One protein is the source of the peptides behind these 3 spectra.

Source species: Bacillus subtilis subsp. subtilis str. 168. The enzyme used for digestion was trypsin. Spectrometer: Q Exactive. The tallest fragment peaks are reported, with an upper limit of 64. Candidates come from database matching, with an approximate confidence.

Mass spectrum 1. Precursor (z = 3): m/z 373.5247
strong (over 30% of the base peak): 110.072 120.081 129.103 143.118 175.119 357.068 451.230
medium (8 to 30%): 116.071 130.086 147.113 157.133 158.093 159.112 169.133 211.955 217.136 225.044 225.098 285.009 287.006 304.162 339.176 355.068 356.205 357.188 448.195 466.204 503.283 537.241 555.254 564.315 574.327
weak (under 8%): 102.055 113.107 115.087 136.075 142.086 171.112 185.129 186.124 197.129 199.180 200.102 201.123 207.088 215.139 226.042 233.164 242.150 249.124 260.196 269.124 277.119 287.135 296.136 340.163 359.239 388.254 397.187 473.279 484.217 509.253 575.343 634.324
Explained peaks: 175.12 -> y1 +R, 304.16 -> y2 +E, 451.23 -> y3 +F, 564.32 -> y4 +L, 225.10 -> b2 +HS, 296.14 -> b3 +A, 397.19 -> b4 +T, 484.22 -> b5 +S, 555.25 -> b6 +A, 158.09 -> y1-NH3, 287.14 -> y2-NH3, 207.09 -> b2-H2O, 466.20 -> b5-H2O, 537.24 -> b6-H2O, 269.12 -> b6-H2O^2, 157.13 -> int(AL-CO), 185.13 -> int(AL), 249.12 -> int(FE-CO), 277.12 -> int(FE), 102.06 -> immonium E, 110.07 -> immonium H, 120.08 -> immonium F
First choice: HSATSALFER
Chance of being right: 99%

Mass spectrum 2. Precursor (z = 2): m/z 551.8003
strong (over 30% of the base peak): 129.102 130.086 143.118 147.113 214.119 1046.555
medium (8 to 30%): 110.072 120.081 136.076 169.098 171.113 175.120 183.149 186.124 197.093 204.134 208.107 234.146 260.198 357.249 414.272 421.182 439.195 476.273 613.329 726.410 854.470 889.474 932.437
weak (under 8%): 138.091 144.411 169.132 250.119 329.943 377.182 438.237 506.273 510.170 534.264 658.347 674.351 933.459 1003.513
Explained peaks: 147.11 -> y1 +K, 260.20 -> y2 +I, 476.27 -> y4 +SE, 613.33 -> y5 +H, 726.41 -> y6 +L, 889.47 -> y7 +Y, 1003.51 -> y8 +N, 214.12 -> b2 +VN, 377.18 -> b3 +Y, 129.10 -> y1-H2O, 130.09 -> y1-NH3, 197.09 -> b2-NH3, 186.12 -> a2, 110.07 -> immonium H, 136.08 -> immonium Y
First choice: VNYLHSEIK
Chance of being right: 99%

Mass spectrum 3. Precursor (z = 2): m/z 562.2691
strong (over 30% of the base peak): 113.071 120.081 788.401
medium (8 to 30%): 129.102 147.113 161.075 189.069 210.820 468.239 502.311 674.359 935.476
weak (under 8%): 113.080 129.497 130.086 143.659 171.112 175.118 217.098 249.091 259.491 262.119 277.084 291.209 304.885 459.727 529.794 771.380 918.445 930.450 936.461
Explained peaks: 147.11 -> y1 +K, 502.31 -> y4 +QAR, 674.36 -> y6 +GD, 788.40 -> y7 +N, 935.48 -> y8 +F, 468.24 -> y8^2, 189.07 -> b2 +GM, 129.10 -> y1-H2O, 130.09 -> y1-NH3, 771.38 -> y7-NH3, 918.45 -> y8-NH3, 459.73 -> y8-NH3^2, 161.08 -> a2, 262.12 -> int(FN), 120.08 -> immonium F
First choice: GMFNGDQARK
Chance of being right: 99%

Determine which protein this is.
UvrABC system protein B (uvrB, P37954).

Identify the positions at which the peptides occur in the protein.
HSATSALFER (124-133), GMFNGDQARK (349-358), VNYLHSEIK (472-480).

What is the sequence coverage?
29 of its 661 residues (4%).